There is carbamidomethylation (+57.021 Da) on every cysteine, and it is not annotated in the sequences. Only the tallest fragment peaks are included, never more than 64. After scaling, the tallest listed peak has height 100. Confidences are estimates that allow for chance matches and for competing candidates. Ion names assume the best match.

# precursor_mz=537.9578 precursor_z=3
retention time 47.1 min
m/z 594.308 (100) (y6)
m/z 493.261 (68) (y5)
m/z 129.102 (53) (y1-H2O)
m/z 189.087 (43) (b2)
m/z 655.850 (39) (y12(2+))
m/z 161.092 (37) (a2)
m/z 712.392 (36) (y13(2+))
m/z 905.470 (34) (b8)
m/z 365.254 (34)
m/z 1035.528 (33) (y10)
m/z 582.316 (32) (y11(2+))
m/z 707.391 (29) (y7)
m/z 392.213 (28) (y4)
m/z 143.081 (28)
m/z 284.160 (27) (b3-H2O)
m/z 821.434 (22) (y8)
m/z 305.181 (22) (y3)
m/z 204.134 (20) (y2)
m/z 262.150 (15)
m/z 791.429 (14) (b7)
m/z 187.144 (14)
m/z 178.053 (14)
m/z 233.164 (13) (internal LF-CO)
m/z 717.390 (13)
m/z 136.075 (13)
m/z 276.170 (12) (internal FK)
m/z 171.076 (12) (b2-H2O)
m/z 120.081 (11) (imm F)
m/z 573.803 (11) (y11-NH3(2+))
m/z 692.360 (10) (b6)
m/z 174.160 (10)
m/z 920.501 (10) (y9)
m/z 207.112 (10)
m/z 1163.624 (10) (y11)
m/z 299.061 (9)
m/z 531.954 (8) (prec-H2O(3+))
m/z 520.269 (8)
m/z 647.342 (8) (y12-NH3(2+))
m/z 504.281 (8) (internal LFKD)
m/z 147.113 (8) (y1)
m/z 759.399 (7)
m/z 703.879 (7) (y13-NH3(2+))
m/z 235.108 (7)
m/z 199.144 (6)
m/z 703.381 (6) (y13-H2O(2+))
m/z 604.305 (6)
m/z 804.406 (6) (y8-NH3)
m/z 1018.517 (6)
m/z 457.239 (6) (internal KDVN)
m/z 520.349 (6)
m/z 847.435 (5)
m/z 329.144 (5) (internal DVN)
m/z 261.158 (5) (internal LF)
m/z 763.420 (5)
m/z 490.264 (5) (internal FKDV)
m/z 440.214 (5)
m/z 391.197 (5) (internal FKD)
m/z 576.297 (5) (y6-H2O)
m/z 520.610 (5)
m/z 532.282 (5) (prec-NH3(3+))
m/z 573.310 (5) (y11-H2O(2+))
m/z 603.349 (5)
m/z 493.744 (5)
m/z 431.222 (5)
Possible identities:
- STLFKDVNLTTSTGK (99%)
PTMs: none | Elemental formula: C70H118N18O25 | Precursor mass error: +0.0 ppm | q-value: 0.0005 | Residues the ladder does not order: S1-T2

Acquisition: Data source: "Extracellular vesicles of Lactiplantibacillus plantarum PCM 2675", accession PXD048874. Experimental condition: organism: Lactiplantibacillus plantarum; strain: PCM 2675; material: extracellular vesicles; medium: MRS agar. The peptides come from proteins digested with trypsin. Acquired on Q Exactive HF.